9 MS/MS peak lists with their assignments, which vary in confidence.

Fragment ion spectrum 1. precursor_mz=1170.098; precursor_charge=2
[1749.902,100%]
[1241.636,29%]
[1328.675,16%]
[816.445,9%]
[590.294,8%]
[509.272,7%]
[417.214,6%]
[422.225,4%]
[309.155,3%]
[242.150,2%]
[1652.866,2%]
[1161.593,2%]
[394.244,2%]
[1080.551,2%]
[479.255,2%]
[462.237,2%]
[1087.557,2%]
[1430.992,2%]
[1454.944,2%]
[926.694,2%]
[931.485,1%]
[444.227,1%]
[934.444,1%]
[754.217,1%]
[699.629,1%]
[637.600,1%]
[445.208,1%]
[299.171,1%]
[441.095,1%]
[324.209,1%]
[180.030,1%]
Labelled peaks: 242.150 = b2; 299.171 = b3; 309.155 = int. PPN; 422.225 = y4; 444.227 = b4-H2O; 445.208 = b4-NH3; 462.237 = b4; 509.272 = int. PPNLS; 590.294 = b5; 816.445 = y8; 1080.551 = b10-H2O; 1087.557 = y11; 1161.593 = parent-NH3++; 1241.636 = y13; 1328.675 = y14; 1749.902 = y18
Leading candidate: QLGYQPPNLSPGPSSPPTVSTSK (90%)
Explained intensity: 88% | Backbone bonds with an ion: 9 of 22 | Observed mass: 2338.181 Da | Order taken from the database: Q1-L2, P6-L9, P11-G12, P13-S15, P16-V19, S20-K23

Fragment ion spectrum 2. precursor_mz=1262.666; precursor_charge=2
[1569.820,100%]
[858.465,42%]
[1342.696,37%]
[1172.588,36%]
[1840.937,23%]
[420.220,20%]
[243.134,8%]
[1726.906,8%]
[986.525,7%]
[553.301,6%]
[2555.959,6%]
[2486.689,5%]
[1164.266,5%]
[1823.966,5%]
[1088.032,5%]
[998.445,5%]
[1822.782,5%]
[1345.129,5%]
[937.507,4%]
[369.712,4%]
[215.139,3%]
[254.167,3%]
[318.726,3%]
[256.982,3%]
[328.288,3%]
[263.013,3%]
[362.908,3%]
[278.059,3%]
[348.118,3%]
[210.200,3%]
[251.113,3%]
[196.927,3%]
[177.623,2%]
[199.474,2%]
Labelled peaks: 215.139 = a2; 243.134 = b2; 420.220 = y4; 553.301 = b5-H2O; 858.465 = y8; 986.525 = y10; 1172.588 = y12; 1342.696 = y14; 1569.820 = y17; 1840.937 = y20
Leading candidate: EIINTIDGVGGLGIGEGAPEIVTGSR (90%)
Explained intensity: 75% | Backbone bonds with an ion: 8 of 25 | Observed mass: 2523.317 Da | Order taken from the database: E1-I2, I3-I6, D7-V9, G10-L12, G13-I14, G15-E16, G17-A18, P19-V22, T23-R26

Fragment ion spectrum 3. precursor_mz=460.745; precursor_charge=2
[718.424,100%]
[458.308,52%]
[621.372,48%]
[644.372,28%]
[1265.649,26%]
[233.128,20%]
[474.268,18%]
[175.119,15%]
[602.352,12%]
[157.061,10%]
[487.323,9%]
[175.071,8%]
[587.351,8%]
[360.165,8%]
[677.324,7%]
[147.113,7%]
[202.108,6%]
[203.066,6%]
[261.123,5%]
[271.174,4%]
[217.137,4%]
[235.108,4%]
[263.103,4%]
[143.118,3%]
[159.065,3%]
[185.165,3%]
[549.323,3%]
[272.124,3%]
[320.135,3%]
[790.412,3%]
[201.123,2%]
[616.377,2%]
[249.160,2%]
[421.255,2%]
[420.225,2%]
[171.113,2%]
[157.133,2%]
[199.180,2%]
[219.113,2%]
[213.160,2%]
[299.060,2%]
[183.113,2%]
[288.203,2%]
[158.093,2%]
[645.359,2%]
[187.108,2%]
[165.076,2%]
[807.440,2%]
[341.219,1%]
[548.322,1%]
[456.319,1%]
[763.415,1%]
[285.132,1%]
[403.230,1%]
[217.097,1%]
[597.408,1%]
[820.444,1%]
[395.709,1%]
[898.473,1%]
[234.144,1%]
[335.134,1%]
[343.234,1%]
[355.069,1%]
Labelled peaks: 143.118 = int. GI-CO; 158.093 = y1-NH3; 171.113 = int. GI; 175.071 = a2; 175.119 = y1; 203.066 = b2; 233.128 = int. PY-CO; 261.123 = int. PY; 271.174 = y2-NH3; 272.124 = a3; 288.203 = y2; 458.308 = y4; 621.372 = y5; 718.424 = y6
Leading candidate: SDPYGIIR (99%)
Explained intensity: 56% | Backbone bonds with an ion: 5 of 7 | Observed mass: 919.475 Da | Order taken from the database: S1-D2, G5-I6

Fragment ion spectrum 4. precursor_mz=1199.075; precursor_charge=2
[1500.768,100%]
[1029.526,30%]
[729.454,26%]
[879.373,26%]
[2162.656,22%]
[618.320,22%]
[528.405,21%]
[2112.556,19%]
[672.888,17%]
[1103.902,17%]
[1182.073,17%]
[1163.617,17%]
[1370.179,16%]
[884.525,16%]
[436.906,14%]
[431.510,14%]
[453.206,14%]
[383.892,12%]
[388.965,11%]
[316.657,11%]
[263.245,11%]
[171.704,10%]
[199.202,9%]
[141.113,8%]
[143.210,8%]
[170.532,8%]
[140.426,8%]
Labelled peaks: 618.320 = y6; 879.373 = b8-H2O; 1029.526 = y10; 1500.768 = y15
Leading candidate: ESVTDYTTPSSSLPNTVATNNAK (60%); alternatively something else (40%)
Observed mass: 2396.135 Da

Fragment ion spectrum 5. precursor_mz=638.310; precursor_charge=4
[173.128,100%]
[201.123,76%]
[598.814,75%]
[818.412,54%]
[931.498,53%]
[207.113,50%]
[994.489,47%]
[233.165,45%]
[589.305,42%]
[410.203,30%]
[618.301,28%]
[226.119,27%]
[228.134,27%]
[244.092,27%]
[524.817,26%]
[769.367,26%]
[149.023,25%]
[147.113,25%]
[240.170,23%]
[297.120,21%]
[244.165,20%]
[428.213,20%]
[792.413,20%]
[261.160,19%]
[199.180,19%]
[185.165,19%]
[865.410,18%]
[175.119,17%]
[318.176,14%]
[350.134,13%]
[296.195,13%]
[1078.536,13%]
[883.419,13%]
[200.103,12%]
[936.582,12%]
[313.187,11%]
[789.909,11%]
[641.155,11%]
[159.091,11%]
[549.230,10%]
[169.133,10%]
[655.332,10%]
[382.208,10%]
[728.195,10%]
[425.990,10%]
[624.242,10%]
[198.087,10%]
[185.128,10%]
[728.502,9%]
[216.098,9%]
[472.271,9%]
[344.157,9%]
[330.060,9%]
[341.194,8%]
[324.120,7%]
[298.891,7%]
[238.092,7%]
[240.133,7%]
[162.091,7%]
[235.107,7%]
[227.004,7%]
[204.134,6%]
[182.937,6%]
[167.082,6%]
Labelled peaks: 147.113 = y1; 216.098 = a2; 244.092 = b2; 297.120 = b3-H2O; 341.194 = y3; 410.203 = b4-H2O; 428.213 = b4; 655.332 = b6; 792.413 = y7; 994.489 = y9
Leading candidate: ENALVQMADGSQAQLAMSHLNGHK (90%)
Explained intensity: 16% | Backbone bonds with an ion: 7 of 23 | Observed mass: 2549.211 Da | Order taken from the database: E1-N2, A3-L4, V5-Q6, M7-L15, A16-M17, S18-N21, G22-H23

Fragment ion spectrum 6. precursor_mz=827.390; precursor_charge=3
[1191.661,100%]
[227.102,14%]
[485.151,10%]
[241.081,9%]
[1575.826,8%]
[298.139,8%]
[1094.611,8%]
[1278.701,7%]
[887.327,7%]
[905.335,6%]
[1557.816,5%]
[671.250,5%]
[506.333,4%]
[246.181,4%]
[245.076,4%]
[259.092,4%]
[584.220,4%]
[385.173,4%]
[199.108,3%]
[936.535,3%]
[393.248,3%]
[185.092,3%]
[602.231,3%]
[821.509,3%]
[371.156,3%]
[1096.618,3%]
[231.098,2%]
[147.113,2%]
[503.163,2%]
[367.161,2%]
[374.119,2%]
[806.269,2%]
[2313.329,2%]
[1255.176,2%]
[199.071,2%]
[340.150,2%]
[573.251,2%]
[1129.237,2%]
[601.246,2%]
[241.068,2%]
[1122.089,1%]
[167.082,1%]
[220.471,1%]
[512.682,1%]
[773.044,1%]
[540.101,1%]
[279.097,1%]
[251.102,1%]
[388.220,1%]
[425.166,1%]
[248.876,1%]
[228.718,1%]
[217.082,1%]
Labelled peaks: 147.113 = y1; 167.082 = int. SP-H2O; 185.092 = int. SP; 199.071 = int. SE-H2O; 199.108 = int. EP-CO; 217.082 = int. SE; 227.102 = int. EP; 231.098 = a2; 241.081 = b2-H2O; 245.076 = int. ED; 246.181 = y2; 259.092 = b2; 298.139 = int. PEA; 371.156 = int. PSAD; 374.119 = int. EED; 385.173 = int. PEAS; 393.248 = y3; 485.151 = b4-H2O; 503.163 = b4; 506.333 = y4; 573.251 = int. PSADTT; 584.220 = b5-H2O; 602.231 = b5; 671.250 = b6-H2O; 821.509 = y7; 887.327 = b8-H2O; 905.335 = b8; 936.535 = y8; 1094.611 = y10; 1191.661 = y11; 1278.701 = y12; 1557.816 = y15-H2O; 1575.826 = y15
Leading candidate: EEEDVSSEPEASPSADTTILFVK (99%)
Explained intensity: 89% | Backbone bonds with an ion: 13 of 22 | Observed mass: 2479.148 Da | Order taken from the database: E3-D4, S6-E8, P9-A11, S14-A15, T17-I19

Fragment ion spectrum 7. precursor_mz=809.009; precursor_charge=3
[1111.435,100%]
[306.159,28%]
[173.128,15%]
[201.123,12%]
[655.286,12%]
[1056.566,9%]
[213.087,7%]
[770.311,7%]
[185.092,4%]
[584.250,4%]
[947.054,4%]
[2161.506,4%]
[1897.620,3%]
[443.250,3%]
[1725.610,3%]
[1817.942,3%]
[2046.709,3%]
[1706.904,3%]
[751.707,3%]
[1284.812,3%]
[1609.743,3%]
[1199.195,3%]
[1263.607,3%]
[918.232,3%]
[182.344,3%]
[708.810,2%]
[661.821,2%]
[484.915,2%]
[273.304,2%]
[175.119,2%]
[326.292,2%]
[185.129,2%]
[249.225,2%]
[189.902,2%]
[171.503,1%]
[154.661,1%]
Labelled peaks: 173.128 = a2; 175.119 = y1; 185.092 = int. PD-CO; 201.123 = b2; 213.087 = int. PD; 306.159 = y2; 443.250 = b4; 584.250 = y4; 655.286 = y5; 770.311 = y6; 1111.435 = y9
Leading candidate: TVIEYYSASNGEPDEDAYDMR (90%)
Explained intensity: 73% | Backbone bonds with an ion: 8 of 20 | Observed mass: 2424.005 Da | Order taken from the database: T1-V2, I3-E4, Y5-E12, P13-E15, Y18-D19

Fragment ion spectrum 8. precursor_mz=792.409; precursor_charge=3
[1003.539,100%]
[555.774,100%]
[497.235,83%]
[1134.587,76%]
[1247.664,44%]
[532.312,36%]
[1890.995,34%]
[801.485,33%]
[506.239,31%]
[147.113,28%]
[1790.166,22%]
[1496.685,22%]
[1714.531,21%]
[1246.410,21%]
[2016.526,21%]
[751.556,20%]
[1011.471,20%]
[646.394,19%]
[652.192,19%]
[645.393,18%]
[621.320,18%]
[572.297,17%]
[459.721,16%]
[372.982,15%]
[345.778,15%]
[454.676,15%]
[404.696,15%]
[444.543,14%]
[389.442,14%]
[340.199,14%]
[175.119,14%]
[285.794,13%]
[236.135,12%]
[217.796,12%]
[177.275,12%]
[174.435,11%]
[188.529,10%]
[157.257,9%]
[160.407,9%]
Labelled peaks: 147.113 = y1; 340.199 = b3; 506.239 = b10-H2O++; 532.312 = y5; 555.774 = b11-H2O++; 621.320 = b12++; 645.393 = y6; 801.485 = y8; 1003.539 = y10; 1011.471 = b10-H2O; 1134.587 = y11; 1247.664 = y12
Leading candidate: NPKPSSETSTVLMSDGVLSQAVK (90%)
Explained intensity: 51% | Backbone bonds with an ion: 8 of 22 | Observed mass: 2374.205 Da | Order taken from the database: N1-K3, P4-V11, S14-D15, G16-V17, S19-V22

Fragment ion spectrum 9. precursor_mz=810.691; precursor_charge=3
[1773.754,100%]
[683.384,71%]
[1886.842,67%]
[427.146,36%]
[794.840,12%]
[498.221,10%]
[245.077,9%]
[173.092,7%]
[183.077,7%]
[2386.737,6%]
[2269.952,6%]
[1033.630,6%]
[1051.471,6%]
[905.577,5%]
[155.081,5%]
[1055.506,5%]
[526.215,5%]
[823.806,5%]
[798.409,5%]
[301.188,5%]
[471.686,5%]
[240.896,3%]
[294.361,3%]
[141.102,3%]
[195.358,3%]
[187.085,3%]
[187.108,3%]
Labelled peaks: 155.081 = int. PG; 173.092 = a2; 183.077 = b2-H2O; 187.108 = y2-NH3; 245.077 = int. ED; 301.188 = y3; 427.146 = b4-H2O; 526.215 = b5-H2O; 683.384 = y6; 798.409 = y7; 1773.754 = y15; 1886.842 = y16
Leading candidate: EAEDVIWEDSEAEEDPERPGK (90%)
Explained intensity: 79% | Backbone bonds with an ion: 5 of 20 | Observed mass: 2429.051 Da | Order taken from the database: E1-V5, W7-E14, P16-R18, P19-K21

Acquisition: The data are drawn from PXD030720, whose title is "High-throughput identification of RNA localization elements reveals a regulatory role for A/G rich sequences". The sample was obtained from Mus musculus. Cleavage enzyme: trypsin. Data acquired on Q Exactive HF. Where isotope peaks gave a fragment's charge, it was converted to its singly charged m/z.